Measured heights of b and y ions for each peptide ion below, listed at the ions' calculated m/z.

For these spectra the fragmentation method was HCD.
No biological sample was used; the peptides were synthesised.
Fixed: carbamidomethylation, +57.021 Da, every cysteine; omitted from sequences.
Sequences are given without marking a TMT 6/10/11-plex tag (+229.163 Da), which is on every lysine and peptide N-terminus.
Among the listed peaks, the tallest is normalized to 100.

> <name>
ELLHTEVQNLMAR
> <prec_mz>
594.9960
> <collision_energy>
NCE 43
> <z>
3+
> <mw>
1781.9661
peak_mz  Int.  Annotation
175.119  27  y_1
246.156  7  y_2
359.213  58  b_1
361.724  21  b_4(2+)
377.197  9  y_3
412.247  14  b_5(2+)
472.297  100  b_2
476.769  9  b_6(2+)
490.281  7  y_4
526.303  3  b_7(2+)
585.381  96  b_3
590.332  2  b_8(2+)
604.324  12  y_5
647.354  1  b_9(2+)
722.440  4  b_4
732.382  13  y_6
831.451  11  y_7
960.493  6  y_8
1061.541  6  y_9

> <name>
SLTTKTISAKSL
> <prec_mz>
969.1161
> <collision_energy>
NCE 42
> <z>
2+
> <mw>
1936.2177
peak_mz  Int.  Annotation
317.202  100  b_1
430.286  56  b_2
531.334  55  b_3
545.847  8  b_6(2+)
576.392  44  y_3
602.389  25  b_7(2+)
632.382  31  b_4
645.905  6  b_8(2+)
647.429  31  y_4
653.429  6  y_8(2+)
703.953  11  y_9(2+)
734.461  69  y_5
754.477  11  y_10(2+)
847.545  28  y_6
860.053  24  b_10(2+)
903.569  9  b_11(2+)
948.593  34  y_7
989.640  49  b_5
1090.687  39  b_6
1203.771  28  b_7
1290.803  25  b_8
1305.851  7  y_8
1361.840  14  b_9
1406.898  10  y_9
1621.030  7  y_11

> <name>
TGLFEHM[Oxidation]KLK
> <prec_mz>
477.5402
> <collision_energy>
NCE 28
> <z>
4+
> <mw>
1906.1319
peak_mz  Int.  Annotation
331.218  4  b_1
376.276  32  y_1
377.576  26  y_5(3+)
388.239  26  b_2
420.590  4  y_6(3+)
423.812  84  y_3(2+)
457.750  46  b_6(2+)
469.613  4  y_7(3+)
473.600  5  b_8(3+)
489.360  25  y_2
497.330  60  y_4(2+)
501.323  100  b_3
511.295  4  b_9(3+)
526.314  2  y_9(3+)
531.268  5  b_7(2+)
565.860  25  y_5(2+)
630.381  11  y_6(2+)
648.392  67  b_4
703.915  4  y_7(2+)
766.439  2  b_9(2+)
777.434  98  b_5
914.493  4  b_6

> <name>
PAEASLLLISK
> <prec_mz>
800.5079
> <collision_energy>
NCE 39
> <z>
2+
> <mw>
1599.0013
peak_mz  Int.  Annotation
327.223  4  b_1
376.276  62  y_1
398.260  42  b_2
463.308  100  y_2
527.303  84  b_3
576.392  58  y_3
598.340  42  b_4
685.372  58  b_5
689.476  48  y_4
798.456  71  b_6
802.560  36  y_5
911.540  76  b_7
915.644  11  y_6
1002.676  18  y_7
1024.624  49  b_8
1073.713  17  y_8
1137.708  19  b_9
1202.756  8  y_9
1224.740  6  b_10
1273.793  4  y_10

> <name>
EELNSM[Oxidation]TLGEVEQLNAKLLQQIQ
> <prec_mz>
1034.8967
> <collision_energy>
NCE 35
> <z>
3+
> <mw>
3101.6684
peak_mz  Int.  Annotation
147.076  100  y_1
260.160  59  y_2
359.213  26  b_1
388.219  18  y_3
488.255  42  b_2
601.339  50  b_3
715.382  86  b_4
802.414  58  b_5
949.450  49  b_6
1050.497  75  b_7
1099.704  23  y_7
1163.582  52  b_8
1170.741  17  y_8
1181.122  33  b_17(2+)
1220.603  26  b_9
1237.664  30  b_18(2+)
1284.784  43  y_9
1294.206  17  b_19(2+)
1349.646  65  b_10
1397.868  16  y_10
1448.714  14  b_11
1525.926  9  y_11
1577.757  14  b_12

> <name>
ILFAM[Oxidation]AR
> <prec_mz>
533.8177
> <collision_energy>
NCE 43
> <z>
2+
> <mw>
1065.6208
peak_mz  Int.  Annotation
175.119  100  y_1
246.156  42  y_2
343.254  92  b_1
456.338  92  b_2
464.229  1  y_4
603.407  74  b_3
611.297  3  y_5
674.444  66  b_4
724.381  2  y_6
821.479  2  b_5

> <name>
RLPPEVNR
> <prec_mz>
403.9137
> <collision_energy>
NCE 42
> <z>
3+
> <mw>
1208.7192
peak_mz  Int.  Annotation
175.119  64  y_1
193.639  100  b_1(2+)
289.162  13  y_2
298.708  23  b_3(2+)
307.666  9  y_5(2+)
347.234  11  b_4(2+)
386.271  24  b_1
388.230  41  y_3
411.755  36  b_5(2+)
517.273  29  y_4
614.326  91  y_5
711.378  23  y_6
822.503  9  b_5

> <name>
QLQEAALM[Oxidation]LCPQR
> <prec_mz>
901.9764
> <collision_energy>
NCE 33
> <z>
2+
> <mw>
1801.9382
peak_mz  Int.  Annotation
175.119  2  y_1
358.229  11  b_1
400.230  4  y_3
471.313  5  b_2
560.261  1  y_4
599.371  3  b_3
673.345  1  y_5
728.414  4  b_4
799.451  4  b_5
870.488  100  b_6
983.572  2  b_7

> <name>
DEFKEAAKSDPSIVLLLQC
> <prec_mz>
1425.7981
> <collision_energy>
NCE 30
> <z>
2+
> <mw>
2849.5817
peak_mz  Int.  Annotation
179.048  2  y_1
307.107  5  y_2
345.197  7  b_1
420.191  4  y_3
474.240  4  b_2
621.308  2  b_3
847.490  5  b_9(2+)
905.003  100  b_10(2+)
978.566  2  b_4
997.046  11  b_12(2+)
1042.597  4  y_9
1053.588  16  b_13(2+)
1103.122  23  b_14(2+)
1107.609  5  b_5
1178.646  4  b_6
1216.206  11  b_16(2+)
1249.683  4  b_7
1272.748  2  b_17(2+)
1336.778  2  b_18(2+)